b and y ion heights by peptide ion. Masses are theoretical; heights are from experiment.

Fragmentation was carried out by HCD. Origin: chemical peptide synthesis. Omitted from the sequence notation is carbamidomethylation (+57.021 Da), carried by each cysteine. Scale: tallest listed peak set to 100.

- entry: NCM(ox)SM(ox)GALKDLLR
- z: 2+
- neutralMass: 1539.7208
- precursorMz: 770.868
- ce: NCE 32
m/z;intensità;assegnazione
175.119;45;y1
275.081;68;b2
288.203;14;y2
401.287;70;y3
422.116;24;b3
443.279;9;y8++
509.148;12;b4
516.314;51;y4
560.313;15;y10++
633.831;9;y11++
644.409;35;y5
713.846;15;y12++
757.493;47;y6
828.530;20;y7
885.552;100;y8
1032.587;14;y9
1119.619;36;y10

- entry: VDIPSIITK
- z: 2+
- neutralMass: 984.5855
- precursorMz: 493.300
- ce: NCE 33
m/z;intensità;assegnazione
147.113;8;y1
215.103;29;b2
248.160;9;y2
328.187;3;b3
329.710;13;y6++
361.245;11;y3
386.252;3;y7++
474.329;5;y4
561.361;10;y5
658.413;100;y6
771.497;15;y7
886.524;14;y8

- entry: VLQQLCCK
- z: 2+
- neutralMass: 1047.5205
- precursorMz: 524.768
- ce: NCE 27
m/z;intensità;assegnazione
147.113;6;y1
213.160;43;b2
290.633;1;y4++
307.143;19;y2
341.218;14;b3
418.691;26;y6++
467.174;43;y3
469.277;5;b4
475.233;26;y7++
580.258;40;y4
582.361;3;b5
708.317;59;y5
836.375;100;y6
949.459;22;y7

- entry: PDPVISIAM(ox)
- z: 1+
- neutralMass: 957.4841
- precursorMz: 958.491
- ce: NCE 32
m/z;intensità;assegnazione
166.053;11;y1
213.087;29;b2
237.090;25;y2
310.140;32;b3
350.174;5;y3
409.208;100;b4
437.206;9;y4
522.292;39;b5
550.291;7;y5
609.324;32;b6
722.408;6;b7
746.412;8;y7
793.445;5;b8

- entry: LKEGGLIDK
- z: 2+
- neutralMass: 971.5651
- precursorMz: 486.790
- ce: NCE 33
m/z;intensità;assegnazione
147.113;54;y1
242.186;14;b2
262.140;72;y2
371.229;13;b3
375.224;30;y3
428.250;3;b4
430.248;28;y8++
485.272;7;b5
488.308;7;y4
545.329;8;y5
598.356;35;b6
602.351;50;y6
711.440;14;b7
731.393;100;y7
826.467;24;b8